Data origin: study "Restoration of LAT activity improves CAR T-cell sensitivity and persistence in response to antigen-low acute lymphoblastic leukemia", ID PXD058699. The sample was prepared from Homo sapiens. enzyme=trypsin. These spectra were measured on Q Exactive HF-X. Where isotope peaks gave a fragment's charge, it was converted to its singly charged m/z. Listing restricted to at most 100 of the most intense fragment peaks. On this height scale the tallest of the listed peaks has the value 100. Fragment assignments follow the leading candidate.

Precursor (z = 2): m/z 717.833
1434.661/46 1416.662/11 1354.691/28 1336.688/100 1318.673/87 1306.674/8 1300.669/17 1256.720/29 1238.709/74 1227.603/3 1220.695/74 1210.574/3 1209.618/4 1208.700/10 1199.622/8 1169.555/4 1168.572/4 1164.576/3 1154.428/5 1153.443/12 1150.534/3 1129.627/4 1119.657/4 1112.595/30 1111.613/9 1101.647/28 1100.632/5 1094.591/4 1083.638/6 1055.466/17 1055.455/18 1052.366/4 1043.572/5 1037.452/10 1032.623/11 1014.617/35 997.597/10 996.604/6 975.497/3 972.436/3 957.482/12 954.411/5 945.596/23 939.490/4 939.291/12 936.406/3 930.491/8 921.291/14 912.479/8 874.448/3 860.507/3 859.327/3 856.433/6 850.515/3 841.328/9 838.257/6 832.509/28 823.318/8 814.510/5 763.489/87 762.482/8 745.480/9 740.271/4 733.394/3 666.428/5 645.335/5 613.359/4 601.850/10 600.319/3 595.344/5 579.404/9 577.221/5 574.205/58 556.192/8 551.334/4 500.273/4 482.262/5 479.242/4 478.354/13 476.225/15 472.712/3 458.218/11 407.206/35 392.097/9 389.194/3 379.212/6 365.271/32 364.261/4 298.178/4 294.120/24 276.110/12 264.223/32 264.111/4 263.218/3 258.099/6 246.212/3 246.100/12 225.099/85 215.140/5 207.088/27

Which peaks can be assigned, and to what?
{"264.22": "y2", "365.27": "y3", "478.35": "y4", "579.40": "y5", "666.43": "y6", "763.49": "y7", "930.49": "y8", "1043.57": "y9", "1210.57": "y10", "225.10": "b2", "392.10": "b3", "246.21": "y2-18", "745.48": "y7-18", "832.51": "y8-98", "912.48": "y8-18", "945.60": "y9-98", "1112.60": "y10-98", "1199.62": "y11-98", "600.32": "y11-98^2", "207.09": "b2-18", "294.12": "b3-98", "407.21": "b4-98", "574.21": "b5-98", "838.26": "b7-18", "859.33": "b8-98", "1153.44": "b10-18", "577.22": "b10-18^2", "1434.66": "precursor", "500.27": "internal-PSTLT", "613.36": "internal-PSTLTL"}

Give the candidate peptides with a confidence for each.
  HSS[Phospho]IS[Phospho]PSTLTLK[Label:2H(4)] | 0.98

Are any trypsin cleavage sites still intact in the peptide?
Missed sites: 0.

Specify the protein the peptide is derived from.
Cyclin-dependent kinase 13 (CDK13, Q14004), residues 435 to 446.

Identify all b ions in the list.
b2 and b3.